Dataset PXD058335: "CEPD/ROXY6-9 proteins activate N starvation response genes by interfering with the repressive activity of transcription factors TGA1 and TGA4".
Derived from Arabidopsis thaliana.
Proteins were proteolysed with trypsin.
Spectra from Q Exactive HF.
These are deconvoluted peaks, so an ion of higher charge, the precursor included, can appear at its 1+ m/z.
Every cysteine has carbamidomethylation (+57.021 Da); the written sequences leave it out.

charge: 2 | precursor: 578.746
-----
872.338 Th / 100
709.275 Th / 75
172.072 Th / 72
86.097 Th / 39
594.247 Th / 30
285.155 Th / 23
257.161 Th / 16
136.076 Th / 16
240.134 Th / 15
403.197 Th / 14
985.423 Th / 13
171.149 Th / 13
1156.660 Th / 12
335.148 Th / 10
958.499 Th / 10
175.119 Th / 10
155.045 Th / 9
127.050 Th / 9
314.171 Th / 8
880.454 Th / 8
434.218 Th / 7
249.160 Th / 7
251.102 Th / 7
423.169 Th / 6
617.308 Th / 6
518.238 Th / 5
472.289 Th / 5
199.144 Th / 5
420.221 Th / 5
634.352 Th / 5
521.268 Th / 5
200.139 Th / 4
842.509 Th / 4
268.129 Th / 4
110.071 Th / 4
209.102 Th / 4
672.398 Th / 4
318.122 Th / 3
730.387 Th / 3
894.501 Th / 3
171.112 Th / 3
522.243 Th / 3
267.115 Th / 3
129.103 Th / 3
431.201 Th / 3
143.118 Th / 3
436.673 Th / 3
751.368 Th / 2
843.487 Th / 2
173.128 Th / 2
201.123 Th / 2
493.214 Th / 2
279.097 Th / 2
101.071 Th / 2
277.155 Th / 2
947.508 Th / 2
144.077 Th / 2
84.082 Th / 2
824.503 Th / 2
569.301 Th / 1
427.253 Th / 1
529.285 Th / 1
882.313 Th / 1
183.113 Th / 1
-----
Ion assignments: 86.097 [imm(L/I)], 136.076 [imm(Y)], 144.077 [a2], 155.045 [b2-17], 172.072 [b2], 175.119 [y1], 249.160 [int(IY-28)], 251.102 [int(YD-28)], 257.161 [a3], 268.129 [b3-17], 277.155 [int(IY)], 279.097 [int(YD)], 285.155 [b3], 318.122 [y2-17], 335.148 [y2], 434.218 [y3], 436.673 [y6^2], 493.214 [y7^2], 594.247 [y4], 709.275 [y5], 872.338 [y6], 985.423 [y7]
Rank 1: GNIYDCVCR (0.99)
Modified residues: only the fixed ones | Explained intensity: 69% | Bond coverage: 7 of 8 | Order taken from the database: G1-N2